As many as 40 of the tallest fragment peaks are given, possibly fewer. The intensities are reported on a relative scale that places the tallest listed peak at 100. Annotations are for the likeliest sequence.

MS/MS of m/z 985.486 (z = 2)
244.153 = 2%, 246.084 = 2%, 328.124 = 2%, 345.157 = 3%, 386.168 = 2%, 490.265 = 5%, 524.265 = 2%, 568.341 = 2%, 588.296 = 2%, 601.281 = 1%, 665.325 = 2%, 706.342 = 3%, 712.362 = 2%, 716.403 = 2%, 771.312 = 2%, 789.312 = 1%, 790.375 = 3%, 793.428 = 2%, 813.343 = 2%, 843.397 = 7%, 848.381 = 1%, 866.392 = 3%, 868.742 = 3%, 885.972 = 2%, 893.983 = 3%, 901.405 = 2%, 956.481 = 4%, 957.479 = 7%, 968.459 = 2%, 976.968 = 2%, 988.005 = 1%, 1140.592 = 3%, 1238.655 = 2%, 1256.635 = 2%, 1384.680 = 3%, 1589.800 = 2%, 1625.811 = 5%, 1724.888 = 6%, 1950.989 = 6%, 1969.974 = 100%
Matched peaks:
m/z 345.157: b3
m/z 490.265: y4
m/z 706.342: y6
m/z 813.343: b7-NH3
m/z 843.397: y7
m/z 901.405: b8
m/z 956.481: y8
m/z 976.968: parent-NH3(2+)
m/z 1140.592: y10
m/z 1384.680: y12
m/z 1625.811: y14
m/z 1724.888: y15
m/z 1969.974: parent
Putative IDs:
- NMVLQEDAILHSEDSLR [firm]
Modified residues: none | Calculated mass: 1968.9575 Da | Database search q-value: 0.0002 | Protein: BLOC-1-related complex subunit 7 (BORCS7, Q96B45) | Protein positions: 55-71 | Species: Homo sapiens | Observed mass: 1968.957 Da

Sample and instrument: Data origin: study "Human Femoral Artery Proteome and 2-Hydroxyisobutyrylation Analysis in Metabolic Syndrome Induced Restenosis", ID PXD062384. Organism(s): Homo sapiens. Digestion of the proteins employed trypsin. Data acquired on timsTOF Pro. Fragments with a clear isotope pattern were recalculated as singly charged ions.